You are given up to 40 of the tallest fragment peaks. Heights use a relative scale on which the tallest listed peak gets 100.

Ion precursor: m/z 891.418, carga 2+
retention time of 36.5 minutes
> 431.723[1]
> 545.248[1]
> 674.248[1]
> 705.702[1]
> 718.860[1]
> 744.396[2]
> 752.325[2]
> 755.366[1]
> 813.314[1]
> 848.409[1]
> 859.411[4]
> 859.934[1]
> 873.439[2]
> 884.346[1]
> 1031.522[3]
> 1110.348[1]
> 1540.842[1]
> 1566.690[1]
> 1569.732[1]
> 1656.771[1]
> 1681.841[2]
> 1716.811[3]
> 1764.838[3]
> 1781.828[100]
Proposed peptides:
* SKSM(+15.99)SDVSAEDVQNLR (80%)
* something unlisted (20%)
Precursor neutral mass: 1780.821 Da
Fragment ions:
> 431.723[1] "unknown"
> 545.248[1] "unknown"
> 674.248[1] "unknown"
> 705.702[1] "unknown"
> 718.860[1] "unknown"
> 744.396[2] "y6"
> 752.325[2] "unknown"
> 755.366[1] "unknown"
> 813.314[1] "unknown"
> 848.409[1] "unknown"
> 859.411[4] "unknown"
> 859.934[1] "unknown"
> 873.439[2] "y7"
> 884.346[1] "unknown"
> 1031.522[3] "y9"
> 1110.348[1] "unknown"
> 1540.842[1] "unknown"
> 1566.690[1] "y14"
> 1569.732[1] "unknown"
> 1656.771[1] "unknown"
> 1681.841[2] "unknown"
> 1716.811[3] "unknown"
> 1764.838[3] "unknown"
> 1781.828[100] "p"

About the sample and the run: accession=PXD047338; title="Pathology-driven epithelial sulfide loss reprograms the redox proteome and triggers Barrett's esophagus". The sample was prepared from Homo sapiens. Sample conditions: material: esophageal biopsy. Proteolysis was carried out with trypsin. The mass spectrometer used for acquisition was timsTOF Pro 2.